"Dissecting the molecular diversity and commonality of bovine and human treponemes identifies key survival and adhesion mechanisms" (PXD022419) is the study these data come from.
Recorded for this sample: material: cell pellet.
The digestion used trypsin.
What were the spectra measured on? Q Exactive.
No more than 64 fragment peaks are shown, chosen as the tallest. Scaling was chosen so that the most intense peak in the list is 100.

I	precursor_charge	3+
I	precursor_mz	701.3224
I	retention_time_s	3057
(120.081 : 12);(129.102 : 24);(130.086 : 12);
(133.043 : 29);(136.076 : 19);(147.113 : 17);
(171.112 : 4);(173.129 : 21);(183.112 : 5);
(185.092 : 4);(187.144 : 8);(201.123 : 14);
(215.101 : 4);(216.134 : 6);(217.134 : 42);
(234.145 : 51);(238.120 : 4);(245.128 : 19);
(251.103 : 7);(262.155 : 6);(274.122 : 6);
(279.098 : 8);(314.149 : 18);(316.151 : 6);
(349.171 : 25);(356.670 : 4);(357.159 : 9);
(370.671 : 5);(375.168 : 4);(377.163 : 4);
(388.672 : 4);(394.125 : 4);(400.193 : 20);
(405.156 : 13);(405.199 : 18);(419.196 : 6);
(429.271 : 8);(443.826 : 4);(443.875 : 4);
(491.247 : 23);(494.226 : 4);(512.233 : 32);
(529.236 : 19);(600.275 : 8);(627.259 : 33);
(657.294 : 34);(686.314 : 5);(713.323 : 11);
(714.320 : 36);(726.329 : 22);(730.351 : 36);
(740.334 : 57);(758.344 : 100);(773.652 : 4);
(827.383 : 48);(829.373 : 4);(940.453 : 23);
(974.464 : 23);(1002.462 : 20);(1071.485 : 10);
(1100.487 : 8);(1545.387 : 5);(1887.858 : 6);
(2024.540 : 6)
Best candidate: RQDEAGTPFC[Carbamidomethyl]ITVDYDSK (secure, 99%)
Modified residues: carbamidomethylation on C10 | Molecular formula: C89H136N24O33S | Intensity explained: 85%
Labelled peaks:
120.081 → imm F
129.102 → y1-18
130.086 → y1-17
133.043 → imm C(cam)
136.076 → imm Y
147.113 → y1
173.129 → internal-TV-28
183.112 → internal-TV-18
201.123 → internal-TV
215.101 → internal-VD
216.134 → y2-18
217.134 → internal-PF-28
234.145 → y2
245.128 → internal-PF
251.103 → internal-DY-28
274.122 → internal-C[Carbamidomethyl]I
279.098 → internal-DY
316.151 → internal-TVD
349.171 → y3
357.159 → internal-C[Carbamidomethyl]IT-18
370.671 → b7-18(2+)
375.168 → internal-C[Carbamidomethyl]IT
394.125 → internal-DYD
400.193 → b3
405.156 → internal-PFC[Carbamidomethyl]
419.196 → b8-18(2+)
494.226 → y4-18
512.233 → y4
529.236 → b4
600.275 → b5
627.259 → y5
657.294 → b6
714.320 → y12-18(2+)
726.329 → y6
730.351 → a7
740.334 → b7-18
758.344 → b7
827.383 → y7
940.453 → y8
974.464 → a9
1002.462 → b9
1100.487 → y9